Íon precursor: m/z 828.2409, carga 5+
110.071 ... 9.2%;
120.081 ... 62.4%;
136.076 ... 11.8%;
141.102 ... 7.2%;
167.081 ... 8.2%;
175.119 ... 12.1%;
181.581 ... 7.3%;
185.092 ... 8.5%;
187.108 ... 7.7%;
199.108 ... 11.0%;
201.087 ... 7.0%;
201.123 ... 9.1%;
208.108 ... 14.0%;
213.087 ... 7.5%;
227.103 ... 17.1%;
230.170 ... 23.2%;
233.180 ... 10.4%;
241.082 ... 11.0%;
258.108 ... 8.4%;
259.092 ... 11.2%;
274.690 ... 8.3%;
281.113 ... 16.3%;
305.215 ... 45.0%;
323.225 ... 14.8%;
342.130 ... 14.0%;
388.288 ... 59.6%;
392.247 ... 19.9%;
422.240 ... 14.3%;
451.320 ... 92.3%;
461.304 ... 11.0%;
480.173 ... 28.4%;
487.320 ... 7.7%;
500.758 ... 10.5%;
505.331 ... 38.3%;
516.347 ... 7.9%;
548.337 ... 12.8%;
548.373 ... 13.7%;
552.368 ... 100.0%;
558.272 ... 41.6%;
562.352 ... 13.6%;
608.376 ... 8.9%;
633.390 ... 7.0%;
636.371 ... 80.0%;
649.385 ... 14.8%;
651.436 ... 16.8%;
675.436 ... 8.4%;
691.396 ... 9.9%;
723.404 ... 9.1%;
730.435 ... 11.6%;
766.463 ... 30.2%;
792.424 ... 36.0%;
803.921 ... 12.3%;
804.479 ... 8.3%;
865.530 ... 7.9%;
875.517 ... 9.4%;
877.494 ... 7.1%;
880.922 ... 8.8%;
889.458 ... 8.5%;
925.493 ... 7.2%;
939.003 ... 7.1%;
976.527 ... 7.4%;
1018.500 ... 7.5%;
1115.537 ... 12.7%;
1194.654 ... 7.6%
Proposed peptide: (tmtpro)-SLMSS(ph)PEDLTK(tmtpro)DFEELK(tmtpro)AEEVDVTK(tmtpro) [95%]
Calculated monoisotopic mass: 4136.1634 Da
Error: +1.1 ppm
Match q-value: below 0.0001
Protein: Microtubule-associated protein 1B (MAP1B, P46821)
Neutral mass: 4136.168 Da
Order not shown by the fragments: S5-K17, A18-E20
Assignments: 120.081 = immonium F | 199.108 = internal PE-CO | 201.087 = internal AE | 201.123 = internal VT | 227.103 = internal PE | 241.082 = internal EE-H2O | 259.092 = internal EE | 305.215 = whole tag | 342.130 = internal PED | 392.247 = b1 | 451.320 = y1 | 487.320 = b2-H2O | 505.331 = b2 | 548.337 = internal K(tmtpro)D | 552.368 = y2 | 608.376 = a3 | 633.390 = internal K(tmtpro)AE | 636.371 = b3 | 649.385 = internal TK(tmtpro)D | 651.436 = y3 | 675.436 = internal ELK(tmtpro) | 723.404 = b4 | 766.463 = y4 | 792.424 = b5-H3PO4 | 804.479 = internal EELK(tmtpro) | 865.530 = y5 | 1194.654 = y8

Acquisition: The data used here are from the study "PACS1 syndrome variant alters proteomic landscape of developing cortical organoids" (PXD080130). The sample comes from Homo sapiens. Recorded for this sample: material: cortical organoids. Enzyme used for proteolysis: trypsin. Spectra from Orbitrap Fusion Lumos, fragmentation method HCD.